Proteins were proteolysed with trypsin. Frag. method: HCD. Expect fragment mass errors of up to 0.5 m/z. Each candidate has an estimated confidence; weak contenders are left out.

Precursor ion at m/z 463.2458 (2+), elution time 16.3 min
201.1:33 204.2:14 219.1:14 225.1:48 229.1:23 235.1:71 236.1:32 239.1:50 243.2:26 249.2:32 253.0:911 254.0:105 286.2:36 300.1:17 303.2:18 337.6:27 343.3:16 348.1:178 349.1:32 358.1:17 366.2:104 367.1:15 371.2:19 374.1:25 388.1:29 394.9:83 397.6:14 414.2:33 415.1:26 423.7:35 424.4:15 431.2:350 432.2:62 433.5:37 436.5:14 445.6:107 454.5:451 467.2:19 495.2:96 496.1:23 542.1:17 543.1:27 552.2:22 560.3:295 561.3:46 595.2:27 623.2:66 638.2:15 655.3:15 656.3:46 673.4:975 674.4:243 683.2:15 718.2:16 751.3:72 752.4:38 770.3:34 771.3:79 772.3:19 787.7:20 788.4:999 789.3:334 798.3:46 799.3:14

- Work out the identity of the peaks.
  {"303.2": "y2 +KR", "374.1": "y3 +A", "431.2": "y4 +G", "560.3": "y5 +E", "673.4": "y6 +L", "788.4": "y7 +D", "394.9": "y7²⁺", "253.0": "b2 +HD", "366.2": "b3 +L", "495.2": "b4 +E", "552.2": "b5 +G", "623.2": "b6 +A", "751.3": "b7 +K", "286.2": "y2-NH3", "414.2": "y4-NH3", "656.3": "y6-NH3", "770.3": "y7-H2O", "771.3": "y7-NH3", "235.1": "b2-H2O", "348.1": "b3-H2O", "225.1": "a2", "595.2": "a6", "454.5": "prec-H2O²⁺", "367.1": "b3 isotope", "432.2": "y4 isotope", "496.1": "b4 isotope", "561.3": "y5 isotope", "674.4": "y6 isotope", "752.4": "b7 isotope", "772.3": "y7-NH3 isotope", "789.3": "y7 isotope"}

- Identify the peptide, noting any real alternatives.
  1. HDLEGAKR 99%

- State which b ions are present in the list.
  b2, b3, b4, b5, b6 and b7.

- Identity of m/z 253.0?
  mz=253.0; ion=b2; description=the first 2 residues (HD), charge 1+

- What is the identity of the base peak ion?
  m/z 788.4 corresponds to y7, i.e. the last 7 residues (DLEGAKR), charge 1+.

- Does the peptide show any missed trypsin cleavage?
  Count: 1. Location: after K7.